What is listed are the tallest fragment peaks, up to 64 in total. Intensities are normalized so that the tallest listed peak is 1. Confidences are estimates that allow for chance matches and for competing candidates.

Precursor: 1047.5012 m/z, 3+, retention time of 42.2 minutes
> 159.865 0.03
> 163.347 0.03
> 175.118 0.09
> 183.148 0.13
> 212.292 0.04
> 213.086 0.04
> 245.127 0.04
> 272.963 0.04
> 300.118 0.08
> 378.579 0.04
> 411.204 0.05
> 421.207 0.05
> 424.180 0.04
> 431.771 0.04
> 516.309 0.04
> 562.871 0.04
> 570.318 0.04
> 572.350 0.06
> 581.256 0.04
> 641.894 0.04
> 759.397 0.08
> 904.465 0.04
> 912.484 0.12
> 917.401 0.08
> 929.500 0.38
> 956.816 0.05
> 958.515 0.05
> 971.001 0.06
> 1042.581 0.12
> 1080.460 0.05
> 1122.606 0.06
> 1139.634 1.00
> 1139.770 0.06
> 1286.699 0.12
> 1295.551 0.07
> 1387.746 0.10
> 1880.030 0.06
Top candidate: KEYEYGFYTNIESETFPIGLNEEIVR - 90%
Elemental formula: C144H210N32O47; Share of listed intensity explained: 70%; Backbone bonds with an ion: 12 of 25; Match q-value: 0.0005; Protein match: FeS assembly protein SufB (Fjoh_1184, A5FKQ8); Position in protein: 16-41; Protein's organism: Flavobacterium johnsoniae; Specificity: one end was not made by the enzyme
Annotation: y10+ 1139.634, y8+ 929.500, y11+ 1286.699, y9+ 1042.581, y8-NH3+ 912.484, y12+ 1387.746, y1+ 175.118, b7+ 917.401, y6+ 759.397, b10+ 1295.551, y10-NH3+ 1122.606, b8+ 1080.460, b3+ 421.207, y4+ 516.309, y10++ 570.318, internal FP 245.127

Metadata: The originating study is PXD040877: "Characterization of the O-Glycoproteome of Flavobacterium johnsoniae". The analysed material came from Flavobacterium johnsoniae UW101. Sample conditions: strain: UW101; material: soluble fraction; extract: SDS-PAGE gel bands, trypsin digest. Proteins were proteolysed with trypsin. Spectrometer: Orbitrap Fusion Lumos.